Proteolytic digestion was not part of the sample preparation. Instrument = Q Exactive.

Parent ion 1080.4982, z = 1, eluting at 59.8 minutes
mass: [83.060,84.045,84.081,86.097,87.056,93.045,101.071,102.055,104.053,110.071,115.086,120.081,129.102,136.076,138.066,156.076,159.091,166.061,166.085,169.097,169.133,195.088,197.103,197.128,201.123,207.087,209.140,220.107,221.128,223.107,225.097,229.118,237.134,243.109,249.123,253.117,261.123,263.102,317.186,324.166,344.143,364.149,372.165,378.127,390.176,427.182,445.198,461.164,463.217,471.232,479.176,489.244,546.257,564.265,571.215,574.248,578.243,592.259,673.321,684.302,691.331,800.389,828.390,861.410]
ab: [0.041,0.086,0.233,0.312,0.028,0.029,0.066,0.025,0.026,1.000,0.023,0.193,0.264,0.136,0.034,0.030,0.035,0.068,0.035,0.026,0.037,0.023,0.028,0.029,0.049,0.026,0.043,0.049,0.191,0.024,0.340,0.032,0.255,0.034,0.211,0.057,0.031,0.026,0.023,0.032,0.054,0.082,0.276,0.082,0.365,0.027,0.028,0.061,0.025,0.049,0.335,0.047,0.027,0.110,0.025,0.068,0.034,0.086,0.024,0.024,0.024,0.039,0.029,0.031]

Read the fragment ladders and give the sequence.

From precursor m/z 1080.4982 and charge 1+, the neutral mass comes to 1079.491 Da.

In the y series, reading runs from the C-terminus and begins at water plus a proton (19.018):
y1 166.085: +147.067 = F
y2 253.117: +87.032 = S
y3 390.176: +137.059 = H
y4 489.244: +99.068 = V
The whole peptide (MH+) lies 591.25 above the last y ion, matching a gap that this step does not resolve

b series (read from the N-terminus; start 1.007, a proton):
b2 249.123: +248.116 = a gap, perhaps F + T
b3 364.149: +115.026 = D
b4 479.176: +115.027 = D
b5 592.259: +113.083 = L/I
b6 691.331: +99.072 = V
b7 828.390: +137.059 = H
Delta (MH+ - H2O - last b): 234.10 = a gap, perhaps A + Y, or F + S, or H + P

Putting the steps together: [248.116 Da]DDLVHSF. This is not a full sequence. Mass does not tell L from I, so L stands for either.

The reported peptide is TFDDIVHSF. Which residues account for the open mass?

TF weighs 248.116, for the gap of 248.116.
The peptide's calculated mass is 1079.492 Da.

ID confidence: secure
Fragment ions: y1 +F 166.085 | y2 +S 253.117 | y3 +H 390.176 | y4 +V 489.244 | b2 +TF 249.123 | b3 +D 364.149 | b4 +D 479.176 | b5 +I 592.259 | b6 +V 691.331 | b7 +H 828.390 | y3-18 372.165 | y4-18 471.232 | b4-18 461.164 | b5-18 574.248 | b6-18 673.321 | a2 221.128 | a5 564.265 | a7 800.389 | HS-28 internal 197.103 | DI-28 internal 201.123 | HS-18 internal 207.087 | VH-28 internal 209.140 | HS internal 225.097 | DI internal 229.118 | VH internal 237.134 | FD internal 263.102 | VHS internal 324.166 | DDI internal 344.143 | FDD internal 378.127 | immonium L/I 86.097 | immonium H 110.071 | immonium F 120.081